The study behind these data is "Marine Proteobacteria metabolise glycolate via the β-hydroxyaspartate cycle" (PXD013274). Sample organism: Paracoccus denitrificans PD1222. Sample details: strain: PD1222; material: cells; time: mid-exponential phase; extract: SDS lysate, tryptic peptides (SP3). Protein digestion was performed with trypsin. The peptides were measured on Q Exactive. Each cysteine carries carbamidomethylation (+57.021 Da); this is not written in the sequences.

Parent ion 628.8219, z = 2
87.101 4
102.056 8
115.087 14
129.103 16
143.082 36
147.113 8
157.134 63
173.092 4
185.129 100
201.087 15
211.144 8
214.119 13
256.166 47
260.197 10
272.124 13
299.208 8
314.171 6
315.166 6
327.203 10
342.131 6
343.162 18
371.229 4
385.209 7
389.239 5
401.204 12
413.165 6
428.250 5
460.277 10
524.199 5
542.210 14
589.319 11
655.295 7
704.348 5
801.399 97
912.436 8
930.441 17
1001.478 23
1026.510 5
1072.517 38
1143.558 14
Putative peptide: IAAAEPDEAELK, 0.99
Modifications: none
Explained intensity: 94%
Bond coverage: 11 of 11
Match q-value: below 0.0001
Observed mass: 1255.629 Da
Explained peaks: 102.056 -> E immonium, 115.087 -> int AA-CO, 129.103 -> y1-H2O, 143.082 -> int AA, 147.113 -> y1, 157.134 -> a2, 173.092 -> int AE-CO, 185.129 -> b2, 201.087 -> int AE, 214.119 -> int AAA, 256.166 -> b3, 260.197 -> y2, 272.124 -> int AAE, 299.208 -> a4, 314.171 -> int AEL, 327.203 -> b4, 342.131 -> int EPD, 343.162 -> int AAAE, 371.229 -> y3-H2O, 389.239 -> y3, 401.204 -> y7²⁺, 413.165 -> int AEPD, 460.277 -> y4, 542.210 -> int PDEAE, 589.319 -> y5, 655.295 -> int PDEAEL, 704.348 -> y6, 801.399 -> y7, 912.436 -> y8-H2O, 930.441 -> y8, 1001.478 -> y9, 1072.517 -> y10, 1143.558 -> y11